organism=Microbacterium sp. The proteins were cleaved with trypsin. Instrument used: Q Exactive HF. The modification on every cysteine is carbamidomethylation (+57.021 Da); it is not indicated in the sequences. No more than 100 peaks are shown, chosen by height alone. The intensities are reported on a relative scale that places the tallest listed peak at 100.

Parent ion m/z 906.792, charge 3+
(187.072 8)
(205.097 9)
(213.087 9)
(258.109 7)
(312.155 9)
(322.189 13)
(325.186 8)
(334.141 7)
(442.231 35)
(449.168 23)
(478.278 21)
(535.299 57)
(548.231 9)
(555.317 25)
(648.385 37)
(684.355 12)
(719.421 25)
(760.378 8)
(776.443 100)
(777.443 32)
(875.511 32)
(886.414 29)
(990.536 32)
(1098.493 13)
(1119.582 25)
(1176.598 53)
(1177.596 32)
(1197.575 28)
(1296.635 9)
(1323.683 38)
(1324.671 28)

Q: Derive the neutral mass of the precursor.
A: Applying (m/z − 1.00728) × 3 yields 2717.354 Da.

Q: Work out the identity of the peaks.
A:
322.19 → y2 +FR
478.28 → y4 +GV
535.30 → y5 +G
648.39 → y6 +L
719.42 → y7 +A
776.44 → y8 +G
875.51 → y9 +V
990.54 → y10 +D
1119.58 → y11 +E
1176.60 → y12 +G
1323.68 → y13 +F
442.23 → b5
555.32 → b6 +I
684.36 → b7 +E
886.41 → b9 +SD
1098.49 → b11 +PD
1197.58 → b12 +V
1296.64 → b13 +V
187.07 → AD internal
205.10 → FG internal
213.09 → DP internal
258.11 → ADA internal
312.16 → PDV internal
334.14 → FGE internal
449.17 → FGED internal
777.44 → y8 M+1
1177.60 → y12 M+1

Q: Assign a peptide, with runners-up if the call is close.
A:
1. ALADAIESDPDVVVFGEDVGALGGVFR - 0.99

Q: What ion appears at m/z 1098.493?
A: The signal at m/z 1098.493 is annotated b11: the first 11 residues (ALADAIESDPD), charge 1+.